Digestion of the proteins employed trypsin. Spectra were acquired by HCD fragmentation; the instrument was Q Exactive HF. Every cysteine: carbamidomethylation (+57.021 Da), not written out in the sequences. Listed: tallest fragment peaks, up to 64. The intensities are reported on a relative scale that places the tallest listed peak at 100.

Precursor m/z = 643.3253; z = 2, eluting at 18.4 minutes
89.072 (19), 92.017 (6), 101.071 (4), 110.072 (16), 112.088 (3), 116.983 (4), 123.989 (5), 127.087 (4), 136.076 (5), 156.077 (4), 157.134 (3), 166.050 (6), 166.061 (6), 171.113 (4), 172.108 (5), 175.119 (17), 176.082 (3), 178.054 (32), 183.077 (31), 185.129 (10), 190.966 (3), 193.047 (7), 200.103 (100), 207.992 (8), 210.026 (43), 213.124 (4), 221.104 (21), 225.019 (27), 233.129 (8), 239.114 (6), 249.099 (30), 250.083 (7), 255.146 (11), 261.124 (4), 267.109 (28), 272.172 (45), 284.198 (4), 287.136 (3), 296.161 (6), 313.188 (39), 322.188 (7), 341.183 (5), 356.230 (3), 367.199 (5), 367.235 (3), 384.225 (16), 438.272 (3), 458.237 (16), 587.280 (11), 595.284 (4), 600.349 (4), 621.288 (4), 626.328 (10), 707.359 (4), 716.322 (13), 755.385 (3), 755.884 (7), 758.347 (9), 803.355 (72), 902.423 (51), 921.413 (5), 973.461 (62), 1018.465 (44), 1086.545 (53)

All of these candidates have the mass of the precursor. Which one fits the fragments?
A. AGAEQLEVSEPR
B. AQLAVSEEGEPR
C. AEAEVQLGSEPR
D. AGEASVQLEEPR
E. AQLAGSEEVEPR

B, that is, AQLAVSEEGEPR. b and y ion matches: 4 for A, 12 for B, 2 for C, 2 for D and 8 for E.

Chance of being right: 0.99
Peak identities: 101.071 -> immonium Q | 112.088 -> immonium R-NH3 | 157.134 -> internal LA-CO | 171.113 -> internal AV | 172.108 -> a2 | 175.119 -> y1 | 183.077 -> b2-NH3 | 185.129 -> internal LA | 200.103 -> b2 | 255.146 -> y2-NH3 | 272.172 -> y2 | 284.198 -> internal LAV | 296.161 -> b3-NH3 | 313.188 -> b3 | 356.230 -> a4 | 367.199 -> b4-NH3 | 384.225 -> b4 | 458.237 -> y4 | 587.280 -> y5 | 716.322 -> y6 | 803.355 -> y7 | 902.423 -> y8 | 973.461 -> y9 | 1086.545 -> y10